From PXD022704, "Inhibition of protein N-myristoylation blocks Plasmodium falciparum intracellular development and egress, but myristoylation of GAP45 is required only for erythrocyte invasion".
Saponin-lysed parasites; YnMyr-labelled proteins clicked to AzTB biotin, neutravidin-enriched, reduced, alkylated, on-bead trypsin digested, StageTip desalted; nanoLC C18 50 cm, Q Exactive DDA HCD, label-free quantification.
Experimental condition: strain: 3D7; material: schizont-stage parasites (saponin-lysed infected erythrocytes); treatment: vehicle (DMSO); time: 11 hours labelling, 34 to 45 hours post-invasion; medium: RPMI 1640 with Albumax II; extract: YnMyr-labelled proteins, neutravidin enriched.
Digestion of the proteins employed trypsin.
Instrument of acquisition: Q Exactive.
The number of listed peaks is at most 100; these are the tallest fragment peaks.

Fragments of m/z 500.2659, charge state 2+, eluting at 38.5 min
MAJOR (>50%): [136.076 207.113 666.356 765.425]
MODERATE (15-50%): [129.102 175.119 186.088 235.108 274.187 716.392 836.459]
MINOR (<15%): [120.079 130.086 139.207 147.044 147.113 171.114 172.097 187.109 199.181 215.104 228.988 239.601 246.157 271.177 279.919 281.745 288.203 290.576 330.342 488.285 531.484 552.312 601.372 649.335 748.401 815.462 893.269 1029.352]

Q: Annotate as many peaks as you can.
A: 175.119 y(1) +R | 288.203 y(2) +I | 552.312 y(4) +TY | 666.356 y(5) +N | 765.425 y(6) +V | 836.459 y(7) +A | 235.108 b(2) +YA | 271.177 y(2)-NH3 | 649.335 y(5)-NH3 | 748.401 y(6)-NH3 | 207.113 a(2) | 171.114 AV internal | 136.076 imm Y

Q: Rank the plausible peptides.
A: YAVNTYIR
Probability: 0.99

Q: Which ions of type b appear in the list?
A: b2.

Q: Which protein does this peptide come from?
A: AP-4 complex subunit epsilon, putative (PF3D7_0904100, Q8I3A8), residues 626 to 633.